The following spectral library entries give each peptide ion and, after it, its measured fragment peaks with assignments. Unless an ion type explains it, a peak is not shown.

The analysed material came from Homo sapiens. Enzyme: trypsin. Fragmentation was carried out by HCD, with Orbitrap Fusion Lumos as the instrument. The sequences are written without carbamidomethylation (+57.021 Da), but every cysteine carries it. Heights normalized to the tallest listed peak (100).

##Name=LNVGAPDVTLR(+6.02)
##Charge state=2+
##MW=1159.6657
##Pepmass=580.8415
181.1397 9 = y1
200.1398 9 = a2
211.1082 13 = b2-NH3
226.1187 7 = int(GAP)
228.1347 68 = b2
271.1407 7 = int(NVG)
353.7141 9 = y6^2
367.1984 5 = b4-NH3
494.3405 32 = y4
609.3694 6 = y5
706.4212 78 = y6
777.4583 16 = y7
834.4802 100 = y8
933.5497 43 = y9
END
Conf.: 99%

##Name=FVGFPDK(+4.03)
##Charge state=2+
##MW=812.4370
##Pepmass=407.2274
133.1278 5 = y1-H2O
134.1117 4 = y1-NH3
151.1383 16 = y1
152.1435 1 = y1 13C
177.1027 5 = int(GF-CO)
185.0925 5 = int(PD-CO)
205.0976 2 = int(GF)
213.0875 22 = int(PD)
219.1497 69 = a2
247.1447 6 = b2
248.1559 3 = y2-H2O
266.1653 20 = y2
302.1500 1 = int(GFP)
304.1660 4 = b3
345.2076 10 = y3-H2O
360.1576 2 = int(FPD)
363.2182 100 = y3
510.2873 5 = y4
567.3090 21 = y5
666.3781 7 = y6
END
Conf.: 99%

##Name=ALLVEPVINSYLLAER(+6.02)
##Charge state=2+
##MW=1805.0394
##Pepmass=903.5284
136.0759 11 = Y immonium
157.1337 13 = a2
169.1339 8 = int(PV-CO)
181.1397 8 = y1
185.1288 31 = b2
185.1650 13 = int(LV-CO)
197.1286 9 = int(PV)
199.1082 2 = int(EP-CO)
199.1808 3 = int(LL-CO)
200.1397 2 = int(IN-CO)
201.0877 4 = int(AE)
201.1240 3 = int(VE-CO)
213.1600 9 = int(LV)
227.1031 2 = int(EP)
227.1754 4 = int(LL)
228.1345 3 = int(IN)
229.1185 6 = int(VE)
298.2128 37 = b3
310.2135 3 = int(PVI)
314.1710 8 = int(LAE)
326.1710 4 = int(VEP)
342.2020 3 = int(LVE)
365.1454 2 = int(NSY)
369.2855 5 = a4
381.2184 4 = y3
397.2816 4 = b4
424.2559 2 = int(PVIN)
427.2566 3 = int(LLAE)
478.2309 3 = int(INSY)
494.3031 4 = y4
511.2870 2 = int(PVINS)
607.3870 4 = y5
640.8691 3 = y11^2
770.4482 3 = y6
857.4857 8 = y7
954.5029 3 = y8-NH3
971.5262 18 = y8
1084.6101 17 = y9
1183.6813 6 = y10
1262.7275 2 = y11-H2O
1263.7083 5 = y11-NH3
1280.7312 100 = y11
1391.7645 7 = y12-H2O
1409.7745 26 = y12
1508.8408 9 = y13
END
Conf.: 99%

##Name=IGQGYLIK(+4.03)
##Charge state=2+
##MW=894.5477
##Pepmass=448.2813
133.1277 10 = y1-H2O
134.1117 11 = y1-NH3
136.0760 38 = Y immonium
143.1182 34 = a2
151.1383 24 = y1
171.1131 24 = b2
243.1089 13 = int(GQG)
264.2223 26 = y2
299.1722 7 = b3
334.1764 39 = int(GYL)
349.1509 19 = int(QGY)
356.1931 6 = b4
377.3065 21 = y3
406.1722 13 = int(GQGY)
462.2359 7 = int(QGYL)
491.2625 20 = a5
501.2437 5 = b5-H2O
502.2301 18 = b5-NH3
519.2574 18 = b5
540.3702 7 = y4
597.3918 29 = y5
604.3472 11 = a6
615.3149 7 = b6-NH3
632.3423 7 = b6
708.4252 13 = y6-NH3
725.4517 10 = y6
765.4449 11 = y7-NH3
782.4726 100 = y7
END
Conf.: 99%